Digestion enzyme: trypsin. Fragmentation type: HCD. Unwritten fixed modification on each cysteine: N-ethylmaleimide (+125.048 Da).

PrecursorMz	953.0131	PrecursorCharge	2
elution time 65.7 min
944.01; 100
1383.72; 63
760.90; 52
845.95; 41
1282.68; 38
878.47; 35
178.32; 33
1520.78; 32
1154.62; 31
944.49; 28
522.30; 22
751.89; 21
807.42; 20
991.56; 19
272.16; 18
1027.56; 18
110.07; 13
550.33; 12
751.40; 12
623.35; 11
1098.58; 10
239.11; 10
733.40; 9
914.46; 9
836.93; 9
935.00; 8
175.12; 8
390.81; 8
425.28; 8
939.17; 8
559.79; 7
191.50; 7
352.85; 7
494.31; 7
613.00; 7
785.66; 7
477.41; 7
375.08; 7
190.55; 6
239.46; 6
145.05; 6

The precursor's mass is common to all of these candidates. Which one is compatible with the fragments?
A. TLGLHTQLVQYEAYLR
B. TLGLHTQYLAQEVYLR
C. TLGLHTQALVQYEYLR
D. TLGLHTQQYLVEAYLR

Answer: B
Count the b and y ions that match: 11 for A, 18 for B, 11 for C and 11 for D.

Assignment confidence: firm
Explained peaks: 944.01 [precursor-H2O++], 1383.72 [y11], 760.90 [y12++], 845.95 [y14++], 1282.68 [y10], 878.47 [y7], 1520.78 [y12], 1154.62 [y9], 944.49 [precursor-NH3++], 522.30 [b5], 751.89 [y12-H2O++], 807.42 [y6], 991.56 [y8], 272.16 [b3], 1027.56 [b9], 110.07 [immonium H], 550.33 [y4], 751.40 [b7], 623.35 [b6], 1098.58 [b10], 239.11 [internal HT], 733.40 [b7-H2O], 914.46 [b8], 175.12 [y1], 494.31 [a5]